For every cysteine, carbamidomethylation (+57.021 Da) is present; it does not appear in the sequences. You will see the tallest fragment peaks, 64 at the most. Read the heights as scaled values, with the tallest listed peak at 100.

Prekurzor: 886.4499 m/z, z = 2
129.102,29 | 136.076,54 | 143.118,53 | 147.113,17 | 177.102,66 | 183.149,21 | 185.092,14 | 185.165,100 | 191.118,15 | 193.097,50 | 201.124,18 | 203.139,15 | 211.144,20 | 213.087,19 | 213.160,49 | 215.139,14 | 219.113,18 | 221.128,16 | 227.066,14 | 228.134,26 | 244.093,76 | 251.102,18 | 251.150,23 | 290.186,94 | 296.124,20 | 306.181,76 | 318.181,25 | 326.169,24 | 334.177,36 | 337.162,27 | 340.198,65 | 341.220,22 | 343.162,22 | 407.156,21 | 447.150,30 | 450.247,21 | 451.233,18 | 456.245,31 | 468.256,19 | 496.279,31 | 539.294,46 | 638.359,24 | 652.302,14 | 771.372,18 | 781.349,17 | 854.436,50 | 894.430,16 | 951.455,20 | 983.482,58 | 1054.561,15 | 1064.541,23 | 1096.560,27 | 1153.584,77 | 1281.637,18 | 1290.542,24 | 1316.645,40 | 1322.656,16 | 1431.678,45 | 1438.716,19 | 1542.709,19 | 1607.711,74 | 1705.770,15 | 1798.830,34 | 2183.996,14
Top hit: LVQDYGLESEVAQHLA [0.99]
Mods: none
Precursor mass error: +3.6 ppm
Share of listed intensity explained: 44%
Bond coverage: 12 of 15
Protein match: Glycerol-3-phosphate dehydrogenase, mitochondrial (Gpd2, Q64521)
Position in protein: 483-498
Measured neutral mass: 1770.885 Da
Specificity: one end was not made by the enzyme
Residues the ladder does not order: L1-V2, S9-E10, L15-A16
Fragment ions: y2 203.139, y3 340.198, y4 468.256, y5 539.294, y6 638.359, y8 854.436, y9 983.482, y10 1096.560, y11 1153.584, y12 1316.645, y13 1431.678, b2 213.160, b3 341.220, b4 456.245, y4-H2O 450.247, y4-NH3 451.233, y14-NH3 1542.709, y14-H2O(2+) 771.372, a2 185.165, int YGL 334.177, int AQH 337.162, int VQD 343.162, int QDY 407.156, Y immonium 136.076

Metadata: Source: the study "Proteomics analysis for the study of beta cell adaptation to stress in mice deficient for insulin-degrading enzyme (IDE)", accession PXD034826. The material is from Mus musculus. Experimental condition: strain: NOD; material: pancreatic islets. Protease used: trypsin. Acquisition was done on timsTOF. Peaks come from MaxQuant's processed lists, in which most multiply charged fragments are given as 1+.